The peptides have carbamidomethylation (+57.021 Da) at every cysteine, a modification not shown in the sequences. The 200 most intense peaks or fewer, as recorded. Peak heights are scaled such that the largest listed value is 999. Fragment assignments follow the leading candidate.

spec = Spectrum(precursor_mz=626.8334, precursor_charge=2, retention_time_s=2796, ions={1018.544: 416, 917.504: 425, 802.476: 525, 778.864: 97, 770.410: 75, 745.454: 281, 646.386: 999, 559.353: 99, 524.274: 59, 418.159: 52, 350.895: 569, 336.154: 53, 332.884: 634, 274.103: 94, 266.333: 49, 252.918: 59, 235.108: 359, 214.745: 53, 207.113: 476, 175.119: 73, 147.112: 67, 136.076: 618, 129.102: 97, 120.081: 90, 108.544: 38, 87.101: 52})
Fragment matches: 175.119 -> y1 | 559.353 -> y5 | 646.386 -> y6 | 745.454 -> y7 | 802.476 -> y8 | 917.504 -> y9 | 1018.544 -> y10 | 235.108 -> b2 | 336.154 -> b3 | 207.113 -> a2 | 274.103 -> TDG internal | 136.076 -> Imm-Y
Sequences that fit:
* YATDGVSSAILR 99%
PTMs: none; Bonds covered: 7 of 11; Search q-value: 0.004; Observed mass: 1251.652 Da

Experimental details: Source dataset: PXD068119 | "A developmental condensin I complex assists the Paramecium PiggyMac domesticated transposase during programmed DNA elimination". Derived from Paramecium tetraurelia. The proteins had been digested by trypsin. MS/MS acquired on timsTOF Pro 2.